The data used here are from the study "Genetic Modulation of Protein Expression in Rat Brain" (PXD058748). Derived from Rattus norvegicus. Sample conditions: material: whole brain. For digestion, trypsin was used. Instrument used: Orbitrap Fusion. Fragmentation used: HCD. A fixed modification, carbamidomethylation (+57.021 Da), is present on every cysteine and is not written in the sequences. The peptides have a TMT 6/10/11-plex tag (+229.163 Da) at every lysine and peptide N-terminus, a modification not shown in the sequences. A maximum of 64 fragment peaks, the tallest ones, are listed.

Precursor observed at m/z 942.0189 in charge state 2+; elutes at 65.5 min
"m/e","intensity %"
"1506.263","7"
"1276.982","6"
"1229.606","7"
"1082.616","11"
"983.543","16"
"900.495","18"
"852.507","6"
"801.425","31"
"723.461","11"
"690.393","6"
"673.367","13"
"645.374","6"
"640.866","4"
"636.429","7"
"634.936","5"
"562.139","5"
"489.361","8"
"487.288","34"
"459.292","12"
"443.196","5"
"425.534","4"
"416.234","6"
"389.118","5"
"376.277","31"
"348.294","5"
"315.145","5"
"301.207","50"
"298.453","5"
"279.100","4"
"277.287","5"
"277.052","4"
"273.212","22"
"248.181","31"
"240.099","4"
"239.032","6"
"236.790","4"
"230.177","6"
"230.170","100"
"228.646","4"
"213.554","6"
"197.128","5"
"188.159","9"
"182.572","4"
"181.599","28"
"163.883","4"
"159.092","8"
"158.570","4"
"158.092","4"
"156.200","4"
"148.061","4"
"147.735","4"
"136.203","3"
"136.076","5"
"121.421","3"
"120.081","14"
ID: AWWQVMESFLK
Match probability: 0.99
Runners-up: nothing close
Modifications: only the fixed ones
Calculated monoisotopic mass: 1882.0217 Da
Share of listed intensity explained: 65%
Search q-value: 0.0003
Neutral mass: 1882.023 Da
Explained peaks: {"imm(F)": 120.081, "imm(W)": 159.092, "tag ion": 230.170, "a1": 273.212, "b1": 301.207, "internal WQ": 315.145, "y1": 376.277, "a2": 459.292, "b2": 487.288, "y2": 489.361, "y3": 636.429, "a3": 645.374, "b3": 673.367, "y4": 723.461, "b4": 801.425, "y5": 852.507, "b5": 900.495, "y6": 983.543, "y7": 1082.616, "b8-18": 1229.606}